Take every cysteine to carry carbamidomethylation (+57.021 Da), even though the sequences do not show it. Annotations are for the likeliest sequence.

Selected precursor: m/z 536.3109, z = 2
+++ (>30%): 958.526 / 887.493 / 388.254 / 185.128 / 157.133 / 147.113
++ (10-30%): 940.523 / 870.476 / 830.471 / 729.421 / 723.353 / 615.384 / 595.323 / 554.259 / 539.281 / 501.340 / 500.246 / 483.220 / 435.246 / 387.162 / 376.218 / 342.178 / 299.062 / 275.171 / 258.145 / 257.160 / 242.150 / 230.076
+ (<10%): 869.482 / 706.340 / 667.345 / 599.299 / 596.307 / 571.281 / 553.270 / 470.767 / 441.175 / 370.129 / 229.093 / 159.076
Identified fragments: y1 +K (147.113), y2 +Q (275.171), y3 +L (388.254), y4 +I (501.340), y5 +N (615.384), y6 +N (729.421), y7 +T (830.471), y8 +G (887.493), y9 +A (958.526), b2 +LA (185.128), b3 +G (242.150), b6 +TNN (571.281), y2-H2O (257.160), y2-NH3 (258.145), y8-H2O (869.482), y8-H2O++ (435.246), y9-H2O (940.523), y9-H2O++ (470.767), b6-H2O (553.270), b6-NH3 (554.259), b7-NH3 (667.345), a2 (157.133), internal GT (159.076), internal NN (229.093), internal NNI (342.178), internal GTNN (387.162)
Ranked matches:
- LAGTNNILQK (very high)
Elemental formula: C46H82N14O15
Monoisotopic mass: 1070.6084 Da
Precursor mass error: -1.1 ppm
Intensity explained: 81%
Bonds covered: 9 of 9
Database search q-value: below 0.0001
From protein: Chemotaxis protein (Bd0663, Q6MQ24)
Residues: 179-188
Species: Bdellovibrio bacteriovorus
Residues whose order the peaks leave open: none

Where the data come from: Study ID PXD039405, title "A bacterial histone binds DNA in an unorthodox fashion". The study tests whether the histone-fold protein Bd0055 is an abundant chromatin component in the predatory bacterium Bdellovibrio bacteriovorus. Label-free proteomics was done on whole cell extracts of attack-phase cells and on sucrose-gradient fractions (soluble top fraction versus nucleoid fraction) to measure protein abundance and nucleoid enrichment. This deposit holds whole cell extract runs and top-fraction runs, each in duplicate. Recorded for this sample: organism: Bdellovibrio bacteriovorus; material: cells; extract: whole cell extract; method: Q Exactive, HCD, 120 min gradient. The protein sample was treated with trypsin for digestion. The experiment used HCD for fragmentation.